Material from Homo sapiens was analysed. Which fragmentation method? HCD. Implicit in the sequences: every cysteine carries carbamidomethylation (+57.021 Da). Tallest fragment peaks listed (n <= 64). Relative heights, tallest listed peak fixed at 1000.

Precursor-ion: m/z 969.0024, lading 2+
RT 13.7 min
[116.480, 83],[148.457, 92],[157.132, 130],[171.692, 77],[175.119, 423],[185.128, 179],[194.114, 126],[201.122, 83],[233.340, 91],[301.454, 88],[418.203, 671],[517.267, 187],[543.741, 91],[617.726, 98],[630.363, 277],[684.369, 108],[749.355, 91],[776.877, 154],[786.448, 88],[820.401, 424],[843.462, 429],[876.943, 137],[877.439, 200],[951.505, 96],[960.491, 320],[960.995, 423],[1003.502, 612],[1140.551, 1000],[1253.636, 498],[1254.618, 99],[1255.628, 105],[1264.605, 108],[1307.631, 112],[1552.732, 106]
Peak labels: 175.12 y1 +R, 418.20 y3 +NE, 517.27 y4 +V, 630.36 y5 +L, 786.45 y7 +GV, 843.46 y8 +G, 1003.50 y9 +C, 1140.55 y10 +H, 1253.64 y11 +L, 776.88 y14++ +GNQ, 820.40 y15++ +S, 876.94 y16++ +L, 185.13 b2 +AL, 684.37 b7, 1307.63 b13, 157.13 a2, 960.49 parent-NH3++, 201.12 int(LS), 877.44 y16++ isotope, 961.00 parent-NH3++ isotope
Candidate: ALLSGNQLHCGGVLVNER
Chance of being right: 0.99
Monoisotopic mass: 1935.9949 Da
Precursor error: -2.4 ppm
Share of listed intensity explained: 83%
Protein match: Kallikrein-7 (KLK7, P49862)
Residues: 46-63
Precursor neutral mass: 1935.990 Da
Order not fixed by the main ion series: A1-L2, G5-Q7, G12-V13, N16-E17